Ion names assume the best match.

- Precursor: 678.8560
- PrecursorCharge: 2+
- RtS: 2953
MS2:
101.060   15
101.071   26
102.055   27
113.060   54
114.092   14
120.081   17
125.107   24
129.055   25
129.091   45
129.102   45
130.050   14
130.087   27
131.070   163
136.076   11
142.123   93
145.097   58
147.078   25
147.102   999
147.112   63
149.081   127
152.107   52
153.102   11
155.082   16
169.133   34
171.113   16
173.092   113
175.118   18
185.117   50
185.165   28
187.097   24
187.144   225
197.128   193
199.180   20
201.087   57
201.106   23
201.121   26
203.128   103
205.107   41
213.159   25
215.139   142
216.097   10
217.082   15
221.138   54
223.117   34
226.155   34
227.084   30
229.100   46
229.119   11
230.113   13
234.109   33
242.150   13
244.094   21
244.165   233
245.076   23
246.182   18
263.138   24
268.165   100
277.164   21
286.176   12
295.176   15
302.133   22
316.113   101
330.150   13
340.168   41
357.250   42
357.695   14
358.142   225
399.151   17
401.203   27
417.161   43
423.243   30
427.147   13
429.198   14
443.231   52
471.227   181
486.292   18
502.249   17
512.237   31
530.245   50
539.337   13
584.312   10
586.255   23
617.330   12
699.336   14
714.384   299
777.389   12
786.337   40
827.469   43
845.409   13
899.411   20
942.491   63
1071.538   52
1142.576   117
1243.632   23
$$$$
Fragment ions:
147.112	y1 +K
244.165	y2 +P
357.250	y3 +I
486.292	y4 +E
617.330	y5 +M
714.384	y6 +P
357.695	y6++
827.469	y7 +I
942.491	y8 +D
1071.538	y9 +E
1142.576	y10 +A
1243.632	y11 +T
215.139	b2 +LT
286.176	b3 +A
530.245	b5 +ED
129.102	y1-H2O
130.087	y1-NH3
226.155	y2-H2O
197.128	b2-H2O
268.165	b3-H2O
512.237	b5-H2O
187.144	a2
502.249	a5
302.133	internal TAE
316.113	internal AED
358.142	internal PME
417.161	internal TAED
429.198	internal AEDI
471.227	internal IPME
102.055	imm(E)
Top candidate: LTAEDIPMEIPK [99%]
PTMs: none
Formula: C60H101N13O20S
Calculated monoisotopic mass: 1355.7007 Da
Backbone bonds with an ion: 11 of 11
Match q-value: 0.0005
Order taken from the database: none

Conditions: Digestion protease: trypsin. Instrument used: Q Exactive HF. Fragmentation used: HCD.